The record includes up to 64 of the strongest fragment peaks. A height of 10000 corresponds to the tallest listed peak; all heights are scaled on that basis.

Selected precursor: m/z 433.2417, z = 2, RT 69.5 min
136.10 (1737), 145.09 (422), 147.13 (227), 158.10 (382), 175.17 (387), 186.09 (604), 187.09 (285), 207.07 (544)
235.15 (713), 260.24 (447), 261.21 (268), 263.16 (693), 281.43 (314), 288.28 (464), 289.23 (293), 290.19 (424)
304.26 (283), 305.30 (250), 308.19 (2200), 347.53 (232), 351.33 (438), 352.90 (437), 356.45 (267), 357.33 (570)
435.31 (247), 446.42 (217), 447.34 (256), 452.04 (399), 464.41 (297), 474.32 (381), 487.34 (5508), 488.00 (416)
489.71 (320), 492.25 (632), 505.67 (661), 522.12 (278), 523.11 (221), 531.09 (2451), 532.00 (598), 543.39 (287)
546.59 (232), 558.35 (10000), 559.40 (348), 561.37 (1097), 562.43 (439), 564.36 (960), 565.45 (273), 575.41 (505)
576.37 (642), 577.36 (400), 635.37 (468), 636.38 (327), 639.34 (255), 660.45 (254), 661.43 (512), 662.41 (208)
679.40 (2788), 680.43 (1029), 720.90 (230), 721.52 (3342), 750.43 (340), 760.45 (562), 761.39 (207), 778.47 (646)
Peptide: SGYALNLK
Posterior probability: 0.99
Also possible: n/a
Modifications: none | Elemental formula: C39H64N10O12 | Calculated monoisotopic mass: 864.4705 Da | Bonds covered: 7 of 7 | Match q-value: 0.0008 | From protein: Imidazolonepropionase (hutI, Q6MJP9) | Protein positions: 161-168 | Taxon: Bdellovibrio bacteriovorus | Neutral mass: 864.469 Da
Fragment ions: 558.35 is y(5); 487.34 is y(4); 721.52 is y(6); 308.19 is b(3); 136.10 is imm(Y); 778.47 is y(7); 492.25 is b(5); 260.24 is y(2); 290.19 is b(3)-18; 145.09 is b(2); 474.32 is b(5)-18; 559.40 is y(5) isotope; 147.13 is y(1)

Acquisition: Conditions of this sample: organism: Bdellovibrio bacteriovorus; material: cells; extract: sucrose gradient top fraction (soluble cytosolic proteins); method: LTQ Orbitrap Velos, CID, 120 min stepped gradient. Protein cleavage by trypsin. How were the ions fragmented? By CID. Expect fragment mass errors of up to 0.5 m/z.